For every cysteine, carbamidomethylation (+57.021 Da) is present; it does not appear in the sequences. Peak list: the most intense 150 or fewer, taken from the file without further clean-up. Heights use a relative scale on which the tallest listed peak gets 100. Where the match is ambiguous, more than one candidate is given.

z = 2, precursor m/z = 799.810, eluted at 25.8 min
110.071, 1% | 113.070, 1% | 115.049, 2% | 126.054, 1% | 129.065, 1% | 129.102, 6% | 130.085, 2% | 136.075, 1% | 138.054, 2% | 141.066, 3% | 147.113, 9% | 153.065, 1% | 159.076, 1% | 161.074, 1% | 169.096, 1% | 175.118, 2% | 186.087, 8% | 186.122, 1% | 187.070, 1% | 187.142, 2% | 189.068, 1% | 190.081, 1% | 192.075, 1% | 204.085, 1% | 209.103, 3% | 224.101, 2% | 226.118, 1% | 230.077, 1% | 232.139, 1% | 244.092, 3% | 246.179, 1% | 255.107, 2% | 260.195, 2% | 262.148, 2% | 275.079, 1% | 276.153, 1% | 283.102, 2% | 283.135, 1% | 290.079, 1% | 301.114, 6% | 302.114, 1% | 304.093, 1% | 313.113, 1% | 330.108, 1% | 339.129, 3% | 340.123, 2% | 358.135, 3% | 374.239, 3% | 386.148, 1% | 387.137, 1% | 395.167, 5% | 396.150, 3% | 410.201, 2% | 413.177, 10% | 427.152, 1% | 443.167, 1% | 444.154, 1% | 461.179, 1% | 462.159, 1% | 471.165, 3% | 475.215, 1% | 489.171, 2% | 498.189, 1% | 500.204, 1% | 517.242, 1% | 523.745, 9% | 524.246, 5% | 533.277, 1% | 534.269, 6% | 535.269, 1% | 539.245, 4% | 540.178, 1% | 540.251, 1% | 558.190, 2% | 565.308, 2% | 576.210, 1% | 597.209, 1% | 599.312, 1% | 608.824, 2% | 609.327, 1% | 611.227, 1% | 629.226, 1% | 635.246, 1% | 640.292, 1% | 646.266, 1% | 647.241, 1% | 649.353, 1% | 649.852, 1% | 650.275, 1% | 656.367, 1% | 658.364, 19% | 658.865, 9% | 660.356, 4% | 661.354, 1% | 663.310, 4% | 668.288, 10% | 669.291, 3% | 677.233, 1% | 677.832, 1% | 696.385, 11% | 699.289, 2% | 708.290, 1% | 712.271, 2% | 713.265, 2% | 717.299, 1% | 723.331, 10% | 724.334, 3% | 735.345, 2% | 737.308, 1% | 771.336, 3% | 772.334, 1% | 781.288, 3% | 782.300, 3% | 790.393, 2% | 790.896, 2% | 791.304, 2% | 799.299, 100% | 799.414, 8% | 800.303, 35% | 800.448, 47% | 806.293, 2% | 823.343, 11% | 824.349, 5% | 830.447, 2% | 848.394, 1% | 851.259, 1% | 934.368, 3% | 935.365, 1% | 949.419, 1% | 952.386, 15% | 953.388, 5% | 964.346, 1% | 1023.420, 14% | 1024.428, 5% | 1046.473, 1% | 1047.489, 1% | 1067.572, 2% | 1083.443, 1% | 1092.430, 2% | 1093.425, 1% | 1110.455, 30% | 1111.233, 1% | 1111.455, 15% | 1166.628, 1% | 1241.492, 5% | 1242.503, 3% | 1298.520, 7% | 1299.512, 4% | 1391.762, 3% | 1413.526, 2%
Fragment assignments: 147.113 y1+, 260.195 y2+, 374.239 y3+, 534.269 y4+, 663.310 y5+, 823.343 y6+, 952.386 y7+, 1023.420 y8+, 1110.455 y9+, 1241.492 y10+, 1298.520 y11+, 1413.526 y12+, 115.049 b2+, 186.087 b3+, 301.114 b4+, 358.135 b5+, 489.171 b6+, 576.210 b7+, 647.241 b8+, 129.102 y1-H2O+, 130.085 y1-NH3+, 517.242 y4-NH3+, 934.368 y7-H2O+, 1092.430 y9-H2O+, 283.102 b4-H2O+, 340.123 b5-H2O+, 471.165 b6-H2O+, 558.190 b7-H2O+, 629.226 b8-H2O+, 461.179 a6+, 791.304 precursor-NH3++, 129.065 int. GA, 141.066 int. SA-H2O, 159.076 int. SA, 161.074 int. GM-CO, 187.070 int. AD, 189.068 int. GM, 244.092 int. GAD, 275.079 int. CN, 290.079 int. EC, 304.093 int. DGM, 302.114 b4+ isotope, 535.269 y4+ isotope, 824.349 y6+ isotope, 935.365 y7-H2O+ isotope, 953.388 y7+ isotope, 1024.428 y8+ isotope, 1093.425 y9-H2O+ isotope, 1111.455 y9+ isotope, 1242.503 y10+ isotope
Candidate peptides:
1. GGADGMSAECECNIK	90%
Elemental formula: C60H99N19O26S3 | Calculated monoisotopic mass: 1597.6171 Da | Explained intensity: 34% | Backbone bonds with an ion: 13 of 14 | Taxon: Homo sapiens | Precursor neutral mass: 1597.605 Da

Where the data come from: Species sampled: Homo sapiens. Serum autoantibodies from pemphigus patients were affinity-purified on the autoantigen desmoglein, and the bound and unbound antibody fractions were sequenced by mass spectrometry. The aim was to define the clonal diversity and variable gene usage of the serum autoantibody response and compare it with genetic (phage display) data. Some patients were sampled repeatedly over years to follow clonal dynamics. The sample: material: serum antibodies; clinical group: pemphigus; extract: desmoglein affinity-purified (bound) fraction; method: LC-MS/MS, Q Exactive Plus. Fragmentation = HCD.